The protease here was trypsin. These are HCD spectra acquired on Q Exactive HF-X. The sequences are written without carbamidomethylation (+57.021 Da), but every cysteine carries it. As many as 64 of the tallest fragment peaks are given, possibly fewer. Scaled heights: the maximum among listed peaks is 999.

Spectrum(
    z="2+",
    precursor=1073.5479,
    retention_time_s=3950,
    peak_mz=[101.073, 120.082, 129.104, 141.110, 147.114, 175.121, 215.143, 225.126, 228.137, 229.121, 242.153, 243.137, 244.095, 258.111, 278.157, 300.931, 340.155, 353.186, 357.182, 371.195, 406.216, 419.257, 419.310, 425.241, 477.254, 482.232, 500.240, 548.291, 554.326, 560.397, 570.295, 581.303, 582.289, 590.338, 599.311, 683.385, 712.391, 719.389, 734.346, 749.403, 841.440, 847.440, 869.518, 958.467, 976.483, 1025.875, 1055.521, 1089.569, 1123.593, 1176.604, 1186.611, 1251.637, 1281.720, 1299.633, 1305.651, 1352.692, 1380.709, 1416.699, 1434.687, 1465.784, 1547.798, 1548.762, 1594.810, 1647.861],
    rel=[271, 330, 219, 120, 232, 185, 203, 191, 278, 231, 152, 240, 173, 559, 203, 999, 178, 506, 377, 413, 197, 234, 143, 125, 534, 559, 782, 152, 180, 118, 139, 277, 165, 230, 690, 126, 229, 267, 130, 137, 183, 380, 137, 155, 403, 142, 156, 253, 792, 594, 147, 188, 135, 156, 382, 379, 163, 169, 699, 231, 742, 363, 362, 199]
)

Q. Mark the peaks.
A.
- 147.11: y1
- 278.16: y2
- 406.22: y3
- 477.25: y4
- 590.34: y5
- 719.39: y6
- 847.44: y7
- 976.48: y8
- 1089.57: y9
- 1176.60: y10
- 1305.65: y11
- 1434.69: y12
- 1547.80: y13
- 243.14: b2
- 371.20: b3
- 500.24: b4
- 599.31: b5
- 712.39: b6
- 841.44: b7
- 1299.63: b11
- 129.10: y1-H2O
- 958.47: y8-H2O
- 1416.70: y12-H2O
- 225.13: b2-H2O
- 353.19: b3-H2O
- 482.23: b4-H2O
- 581.30: b5-H2O
- 582.29: b5-NH3
- 215.14: a2
- 229.12: int EV
- 242.15: int IQ
- 258.11: int QE
- 357.18: int QEV
- 101.07: Imm-Q

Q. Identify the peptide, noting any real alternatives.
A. EIQEVIEESLEQELAQMK (prob. 0.99)

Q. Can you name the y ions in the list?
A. y1, y2, y3, y4, y5, y6, y7, y8, y9, y10, y11, y12 and y13.

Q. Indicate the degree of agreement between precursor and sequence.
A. The mass error is +14.0 ppm, as the calculated m/z is 1073.5328.

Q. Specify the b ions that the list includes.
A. b2, b3, b4, b5, b6, b7 and b11.

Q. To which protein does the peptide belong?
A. BMC domain-containing protein (RAK27_04070, A0AAW9K267, Carnobacterium maltaromaticum), residues 123 to 140.